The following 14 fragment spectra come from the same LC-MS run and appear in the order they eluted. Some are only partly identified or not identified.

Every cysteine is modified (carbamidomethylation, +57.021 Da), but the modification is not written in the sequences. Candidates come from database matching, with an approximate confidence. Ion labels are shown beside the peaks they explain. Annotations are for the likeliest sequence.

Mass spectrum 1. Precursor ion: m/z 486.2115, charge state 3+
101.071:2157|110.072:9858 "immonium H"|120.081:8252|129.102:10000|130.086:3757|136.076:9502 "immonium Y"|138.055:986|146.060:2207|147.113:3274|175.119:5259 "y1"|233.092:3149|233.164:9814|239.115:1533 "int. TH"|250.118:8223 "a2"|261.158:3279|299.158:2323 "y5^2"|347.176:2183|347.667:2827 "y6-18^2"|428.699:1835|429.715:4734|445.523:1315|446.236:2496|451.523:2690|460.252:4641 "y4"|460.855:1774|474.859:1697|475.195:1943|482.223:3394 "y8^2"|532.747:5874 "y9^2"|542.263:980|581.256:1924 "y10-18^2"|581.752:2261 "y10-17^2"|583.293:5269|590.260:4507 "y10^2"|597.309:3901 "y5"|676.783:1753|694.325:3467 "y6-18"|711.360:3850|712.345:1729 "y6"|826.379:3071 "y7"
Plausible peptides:
1. NYDTHNDHGIDR	near certain, 99%
Theoretical neutral mass: 1455.6127 Da; Precursor error: -0.0 ppm; Bonds covered: 8 of 11

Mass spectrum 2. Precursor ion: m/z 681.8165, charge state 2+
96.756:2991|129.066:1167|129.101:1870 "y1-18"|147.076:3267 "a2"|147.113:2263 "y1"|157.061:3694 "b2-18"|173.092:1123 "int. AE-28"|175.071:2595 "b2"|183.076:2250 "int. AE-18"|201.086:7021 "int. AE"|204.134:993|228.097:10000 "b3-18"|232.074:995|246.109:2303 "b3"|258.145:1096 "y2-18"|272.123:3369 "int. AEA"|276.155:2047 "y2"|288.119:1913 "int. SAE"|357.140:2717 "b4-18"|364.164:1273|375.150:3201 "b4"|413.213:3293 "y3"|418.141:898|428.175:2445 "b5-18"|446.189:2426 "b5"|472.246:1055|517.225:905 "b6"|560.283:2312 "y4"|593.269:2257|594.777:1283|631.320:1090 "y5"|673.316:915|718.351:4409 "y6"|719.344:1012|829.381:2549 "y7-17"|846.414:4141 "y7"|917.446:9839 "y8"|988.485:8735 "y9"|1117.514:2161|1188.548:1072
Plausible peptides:
1. SSAEAAQSAFHEK	near certain, 99%
Theoretical neutral mass: 1361.6212 Da; Precursor error: -2.0 ppm; Bonds covered: 11 of 12

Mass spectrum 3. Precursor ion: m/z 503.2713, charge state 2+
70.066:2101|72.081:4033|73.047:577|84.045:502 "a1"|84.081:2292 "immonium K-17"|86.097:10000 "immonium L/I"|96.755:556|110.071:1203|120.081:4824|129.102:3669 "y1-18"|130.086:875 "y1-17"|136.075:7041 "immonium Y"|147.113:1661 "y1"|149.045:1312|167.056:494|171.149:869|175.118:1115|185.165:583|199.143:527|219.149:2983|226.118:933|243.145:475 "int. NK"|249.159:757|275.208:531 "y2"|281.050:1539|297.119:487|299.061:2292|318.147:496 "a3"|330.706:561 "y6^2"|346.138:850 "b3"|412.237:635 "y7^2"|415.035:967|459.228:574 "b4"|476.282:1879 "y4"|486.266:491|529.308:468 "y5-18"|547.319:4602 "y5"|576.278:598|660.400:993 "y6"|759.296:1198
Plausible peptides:
1. (pyro)-QAYLASNKK	near certain, 99%
Theoretical neutral mass: 1004.5291 Da; Precursor error: -1.0 ppm; Bonds covered: 6 of 8

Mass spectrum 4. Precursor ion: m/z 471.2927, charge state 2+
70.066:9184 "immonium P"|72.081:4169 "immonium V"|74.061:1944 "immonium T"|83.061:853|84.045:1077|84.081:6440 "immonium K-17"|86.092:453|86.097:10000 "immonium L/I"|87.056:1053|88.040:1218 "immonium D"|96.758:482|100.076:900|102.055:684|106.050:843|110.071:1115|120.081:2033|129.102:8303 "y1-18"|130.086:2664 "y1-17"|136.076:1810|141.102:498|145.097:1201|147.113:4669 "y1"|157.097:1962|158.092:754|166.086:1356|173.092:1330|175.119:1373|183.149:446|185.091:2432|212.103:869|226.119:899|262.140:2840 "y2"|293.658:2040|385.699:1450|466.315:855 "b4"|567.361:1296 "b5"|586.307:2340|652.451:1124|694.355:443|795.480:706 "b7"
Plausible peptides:
1. RVPLTIDK	very likely, 95%
Theoretical neutral mass: 940.5706 Da; Precursor error: +0.3 ppm; Bonds covered: 4 of 7

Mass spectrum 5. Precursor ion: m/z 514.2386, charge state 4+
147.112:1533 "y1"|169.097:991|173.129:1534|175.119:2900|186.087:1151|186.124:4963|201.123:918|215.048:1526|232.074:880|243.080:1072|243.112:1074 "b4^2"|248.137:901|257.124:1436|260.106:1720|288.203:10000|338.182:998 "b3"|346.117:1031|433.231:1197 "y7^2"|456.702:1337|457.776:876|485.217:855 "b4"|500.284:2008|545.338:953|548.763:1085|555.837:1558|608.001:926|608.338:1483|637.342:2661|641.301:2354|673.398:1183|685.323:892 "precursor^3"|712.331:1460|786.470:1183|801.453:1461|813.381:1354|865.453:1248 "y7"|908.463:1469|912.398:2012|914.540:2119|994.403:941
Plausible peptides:
1. HSLM(ox)GCSIEASPNQIEHK	toss-up, 60%

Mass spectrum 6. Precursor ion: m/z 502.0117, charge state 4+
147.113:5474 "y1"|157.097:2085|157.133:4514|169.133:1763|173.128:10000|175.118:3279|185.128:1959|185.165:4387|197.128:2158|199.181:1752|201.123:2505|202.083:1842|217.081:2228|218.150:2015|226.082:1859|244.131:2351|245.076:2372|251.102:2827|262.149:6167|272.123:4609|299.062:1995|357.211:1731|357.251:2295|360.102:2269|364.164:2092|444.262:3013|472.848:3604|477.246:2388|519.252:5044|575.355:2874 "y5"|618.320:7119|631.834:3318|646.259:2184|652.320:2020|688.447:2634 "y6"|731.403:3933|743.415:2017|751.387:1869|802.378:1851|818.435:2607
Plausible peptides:
1. KVTQCEIDEDVINVSKK	toss-up, 60%

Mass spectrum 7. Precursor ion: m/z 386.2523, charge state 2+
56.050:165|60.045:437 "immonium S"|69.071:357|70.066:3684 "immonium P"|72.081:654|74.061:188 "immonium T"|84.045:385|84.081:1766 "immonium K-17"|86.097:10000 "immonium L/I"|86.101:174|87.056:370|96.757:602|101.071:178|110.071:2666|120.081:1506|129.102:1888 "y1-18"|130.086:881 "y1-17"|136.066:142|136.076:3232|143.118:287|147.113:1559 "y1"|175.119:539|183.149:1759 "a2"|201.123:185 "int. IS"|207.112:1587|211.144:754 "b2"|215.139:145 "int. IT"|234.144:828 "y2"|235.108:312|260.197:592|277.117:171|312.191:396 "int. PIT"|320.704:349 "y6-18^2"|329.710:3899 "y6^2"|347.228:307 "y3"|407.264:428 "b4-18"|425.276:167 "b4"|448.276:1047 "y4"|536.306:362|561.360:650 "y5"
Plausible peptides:
1. LPITISK	likely, 65%
2. IPLTLSK	long shot, 30%

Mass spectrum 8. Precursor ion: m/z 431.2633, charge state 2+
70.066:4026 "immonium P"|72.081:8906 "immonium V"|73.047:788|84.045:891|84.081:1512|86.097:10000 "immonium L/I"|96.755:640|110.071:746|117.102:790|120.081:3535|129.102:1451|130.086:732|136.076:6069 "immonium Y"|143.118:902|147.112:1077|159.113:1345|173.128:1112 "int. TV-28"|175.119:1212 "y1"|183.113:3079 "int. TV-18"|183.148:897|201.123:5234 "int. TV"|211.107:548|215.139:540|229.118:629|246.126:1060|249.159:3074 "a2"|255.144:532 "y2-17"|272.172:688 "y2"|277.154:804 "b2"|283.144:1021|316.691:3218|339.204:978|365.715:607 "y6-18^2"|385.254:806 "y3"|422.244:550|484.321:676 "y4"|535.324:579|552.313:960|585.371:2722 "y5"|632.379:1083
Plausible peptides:
1. LYTVIPR	near certain, 98%
Theoretical neutral mass: 860.5120 Da; Precursor error: +0.1 ppm; Bonds covered: 5 of 6

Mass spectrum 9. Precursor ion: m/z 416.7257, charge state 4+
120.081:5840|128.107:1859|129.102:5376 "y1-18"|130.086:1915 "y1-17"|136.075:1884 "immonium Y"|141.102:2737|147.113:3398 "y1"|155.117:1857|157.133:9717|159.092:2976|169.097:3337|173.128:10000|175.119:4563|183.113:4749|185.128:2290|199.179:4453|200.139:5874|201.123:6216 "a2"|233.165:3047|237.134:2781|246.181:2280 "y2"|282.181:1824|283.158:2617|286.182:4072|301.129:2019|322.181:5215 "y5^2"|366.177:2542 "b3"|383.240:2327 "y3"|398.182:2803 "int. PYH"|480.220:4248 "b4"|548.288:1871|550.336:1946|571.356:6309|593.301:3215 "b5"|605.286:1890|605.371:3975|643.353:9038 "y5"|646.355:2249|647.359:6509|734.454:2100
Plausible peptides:
1. DIHNLEVTVPYHVK	near certain, 99%
Theoretical neutral mass: 1662.8730 Da; Precursor error: +0.4 ppm; Bonds covered: 7 of 13

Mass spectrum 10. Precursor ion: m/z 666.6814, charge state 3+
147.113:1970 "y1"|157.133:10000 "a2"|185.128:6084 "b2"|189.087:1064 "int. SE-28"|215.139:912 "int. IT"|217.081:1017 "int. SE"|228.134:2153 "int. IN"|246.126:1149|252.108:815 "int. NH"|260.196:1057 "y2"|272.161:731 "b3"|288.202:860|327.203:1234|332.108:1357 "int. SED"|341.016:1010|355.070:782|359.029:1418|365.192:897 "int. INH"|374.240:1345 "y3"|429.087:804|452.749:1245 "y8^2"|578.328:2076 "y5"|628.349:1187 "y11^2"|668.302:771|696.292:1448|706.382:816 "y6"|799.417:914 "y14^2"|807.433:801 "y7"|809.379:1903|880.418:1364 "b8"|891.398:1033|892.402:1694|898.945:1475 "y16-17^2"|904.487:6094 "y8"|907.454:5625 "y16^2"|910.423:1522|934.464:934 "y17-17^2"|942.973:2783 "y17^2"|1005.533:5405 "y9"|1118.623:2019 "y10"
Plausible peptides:
1. LASEDINHITPTQGFNIK	near certain, 99%
Theoretical neutral mass: 1997.0218 Da; Precursor error: +0.3 ppm; Bonds covered: 14 of 17

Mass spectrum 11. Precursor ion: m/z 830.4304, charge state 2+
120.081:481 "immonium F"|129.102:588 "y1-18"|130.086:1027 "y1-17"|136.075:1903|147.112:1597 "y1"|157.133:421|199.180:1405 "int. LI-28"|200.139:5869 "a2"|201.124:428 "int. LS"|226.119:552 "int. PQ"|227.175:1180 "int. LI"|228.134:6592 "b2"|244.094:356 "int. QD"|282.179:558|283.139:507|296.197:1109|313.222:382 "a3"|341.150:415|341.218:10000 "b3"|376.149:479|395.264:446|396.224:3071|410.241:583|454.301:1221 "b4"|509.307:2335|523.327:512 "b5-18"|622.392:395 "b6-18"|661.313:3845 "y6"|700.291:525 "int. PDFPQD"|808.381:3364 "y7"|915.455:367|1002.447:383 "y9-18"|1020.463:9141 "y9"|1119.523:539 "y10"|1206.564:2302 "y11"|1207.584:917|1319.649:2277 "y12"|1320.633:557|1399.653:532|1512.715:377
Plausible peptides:
1. NLILSVPDFPQDSSK	near certain, 99%
Theoretical neutral mass: 1658.8516 Da; Precursor error: -3.2 ppm; Bonds covered: 8 of 14

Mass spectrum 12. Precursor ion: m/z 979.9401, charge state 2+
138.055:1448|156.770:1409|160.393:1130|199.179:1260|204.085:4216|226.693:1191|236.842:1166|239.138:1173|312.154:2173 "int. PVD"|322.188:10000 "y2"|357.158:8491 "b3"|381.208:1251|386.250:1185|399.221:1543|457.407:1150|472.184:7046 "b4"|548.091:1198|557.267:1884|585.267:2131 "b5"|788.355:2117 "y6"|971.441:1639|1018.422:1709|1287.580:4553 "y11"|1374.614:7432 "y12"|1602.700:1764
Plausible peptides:
1. CPVDISGLVDDTSYDFR	very likely, 90%
Theoretical neutral mass: 1957.8728 Da; Precursor error: -3.6 ppm; Bonds covered: 6 of 16

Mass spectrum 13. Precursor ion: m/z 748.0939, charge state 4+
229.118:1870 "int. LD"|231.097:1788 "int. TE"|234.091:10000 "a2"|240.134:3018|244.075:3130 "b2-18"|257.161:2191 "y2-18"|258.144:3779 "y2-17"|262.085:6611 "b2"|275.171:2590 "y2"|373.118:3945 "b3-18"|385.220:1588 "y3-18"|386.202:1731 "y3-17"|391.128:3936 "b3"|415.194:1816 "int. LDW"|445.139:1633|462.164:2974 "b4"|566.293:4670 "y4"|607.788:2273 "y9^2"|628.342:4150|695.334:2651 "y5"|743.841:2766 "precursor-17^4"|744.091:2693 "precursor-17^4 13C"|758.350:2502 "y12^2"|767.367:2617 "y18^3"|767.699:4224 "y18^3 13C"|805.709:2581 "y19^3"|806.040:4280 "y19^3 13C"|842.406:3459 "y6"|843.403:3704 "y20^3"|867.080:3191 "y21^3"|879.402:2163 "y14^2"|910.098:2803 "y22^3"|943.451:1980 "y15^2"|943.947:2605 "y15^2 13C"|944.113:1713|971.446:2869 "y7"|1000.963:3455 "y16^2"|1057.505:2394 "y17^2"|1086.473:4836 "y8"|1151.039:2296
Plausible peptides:
1. CTEALDWLDKNQTAEKDEFEYQQK	near certain, 99%
Theoretical neutral mass: 2988.3447 Da; Precursor error: +0.6 ppm; Bonds covered: 17 of 23

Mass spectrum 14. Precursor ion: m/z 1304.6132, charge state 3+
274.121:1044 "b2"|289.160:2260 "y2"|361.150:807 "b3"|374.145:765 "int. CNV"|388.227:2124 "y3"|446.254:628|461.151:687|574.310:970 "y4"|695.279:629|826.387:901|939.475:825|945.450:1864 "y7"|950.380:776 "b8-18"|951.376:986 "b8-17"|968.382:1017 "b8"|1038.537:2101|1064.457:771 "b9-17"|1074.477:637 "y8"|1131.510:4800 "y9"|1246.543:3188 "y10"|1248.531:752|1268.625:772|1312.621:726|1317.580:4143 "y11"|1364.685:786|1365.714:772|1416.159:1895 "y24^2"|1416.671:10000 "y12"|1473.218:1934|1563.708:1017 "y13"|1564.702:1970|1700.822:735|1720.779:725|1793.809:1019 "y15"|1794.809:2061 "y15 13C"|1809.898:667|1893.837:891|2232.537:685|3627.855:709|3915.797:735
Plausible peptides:
1. CISSFCNVIPENELKDIVTEFVADGENQEWVNR	very likely, 90%
Theoretical neutral mass: 3910.8142 Da; Precursor error: +0.9 ppm; Bonds covered: 15 of 32

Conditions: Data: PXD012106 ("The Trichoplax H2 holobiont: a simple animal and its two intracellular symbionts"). The sample originates from Trichoplax sp. H2. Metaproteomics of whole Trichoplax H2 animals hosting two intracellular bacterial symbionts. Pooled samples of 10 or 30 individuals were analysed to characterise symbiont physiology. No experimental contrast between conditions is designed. Sample details: material: whole animals. The peptides result from digestion with trypsin. Acquired on Q Exactive with HCD.